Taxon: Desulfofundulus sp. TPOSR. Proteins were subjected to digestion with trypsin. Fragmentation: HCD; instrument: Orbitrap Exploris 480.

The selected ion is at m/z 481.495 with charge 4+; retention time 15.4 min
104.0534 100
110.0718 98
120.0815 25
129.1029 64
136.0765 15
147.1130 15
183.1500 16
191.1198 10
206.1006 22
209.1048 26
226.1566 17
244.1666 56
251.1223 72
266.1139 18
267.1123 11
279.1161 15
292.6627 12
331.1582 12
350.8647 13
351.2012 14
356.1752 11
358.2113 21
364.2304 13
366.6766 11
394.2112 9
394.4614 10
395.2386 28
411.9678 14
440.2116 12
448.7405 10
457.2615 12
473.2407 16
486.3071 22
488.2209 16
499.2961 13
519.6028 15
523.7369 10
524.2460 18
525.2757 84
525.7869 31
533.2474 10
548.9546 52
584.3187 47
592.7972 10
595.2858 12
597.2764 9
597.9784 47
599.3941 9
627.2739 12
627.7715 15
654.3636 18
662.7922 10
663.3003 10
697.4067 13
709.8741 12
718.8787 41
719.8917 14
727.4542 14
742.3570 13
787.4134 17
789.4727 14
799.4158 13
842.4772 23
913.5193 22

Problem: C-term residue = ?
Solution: Lysine [K].

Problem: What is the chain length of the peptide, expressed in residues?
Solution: 18 residues.

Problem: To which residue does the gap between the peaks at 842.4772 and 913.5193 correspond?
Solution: Spacing 71.0421 -> alanine (A), residue mass 71.0371.

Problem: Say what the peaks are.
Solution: y1 at 147.11, y2 at 244.17, y3 at 358.21, y4 at 486.31, y5 at 599.39, y7 at 727.45, y7²⁺ at 364.23, y8 at 842.48, y9 at 913.52, y9²⁺ at 457.26, y10²⁺ at 525.79, y10³⁺ at 350.86, y13²⁺ at 654.36, y14²⁺ at 718.88, y15²⁺ at 787.41, y15³⁺ at 525.28, y15⁴⁺ at 394.21, y16³⁺ at 548.95, y16⁴⁺ at 411.97, y17³⁺ at 597.98, b2 at 279.12, b12²⁺ at 627.27, b13²⁺ at 662.79, y1-H2O at 129.10, y2-H2O at 226.16, y9-NH3²⁺ at 448.74, y14-H2O²⁺ at 709.87, a2 at 251.12, AH internal at 209.10, HE internal at 267.11, FAH internal at 356.18, Imm-M at 104.05, Imm-H at 110.07, Imm-F at 120.08, y10³⁺ 13C at 351.20, y15⁴⁺ 13C at 394.46, b12²⁺ 13C at 627.77

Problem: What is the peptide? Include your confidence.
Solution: MFAHESGIHADGALKNPK, very high, 99%